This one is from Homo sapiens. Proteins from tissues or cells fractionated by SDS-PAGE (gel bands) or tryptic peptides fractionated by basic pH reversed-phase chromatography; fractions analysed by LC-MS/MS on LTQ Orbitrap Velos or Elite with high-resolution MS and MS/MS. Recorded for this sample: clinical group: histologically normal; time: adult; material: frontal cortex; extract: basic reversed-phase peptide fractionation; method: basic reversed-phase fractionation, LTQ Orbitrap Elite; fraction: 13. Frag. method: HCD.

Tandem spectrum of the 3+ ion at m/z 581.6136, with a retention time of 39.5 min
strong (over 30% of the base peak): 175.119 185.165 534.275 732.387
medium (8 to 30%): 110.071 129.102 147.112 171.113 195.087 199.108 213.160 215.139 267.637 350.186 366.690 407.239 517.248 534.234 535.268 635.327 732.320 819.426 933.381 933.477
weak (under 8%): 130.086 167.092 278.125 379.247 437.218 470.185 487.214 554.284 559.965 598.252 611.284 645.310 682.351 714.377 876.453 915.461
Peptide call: VLGHM[Oxidation]QQGGSPTPFDR - very high, 99%
PTMs: oxidation on M5
Chemical formula: C74H115N23O24S
Cleavages seen: 9 of 15
From protein: ATP-dependent 6-phosphofructokinase, muscle type (PFKM, P08237)
Fragment matches: 175.119: y1, 437.218: y3, 534.275: y4, 267.637: y4++, 635.327: y5, 366.690: y6++, 213.160: b2, 407.239: b4, 554.284: b5, 682.351: b6, 517.248: y4-NH3, 645.310: b13-NH3++, 185.165: a2, 379.247: a4, 167.092: int(GH-CO), 171.113: int(LG), 195.087: int(GH), 199.108: int(PT), 470.185: int(GHM[Oxidation]Q), 110.071: Imm-H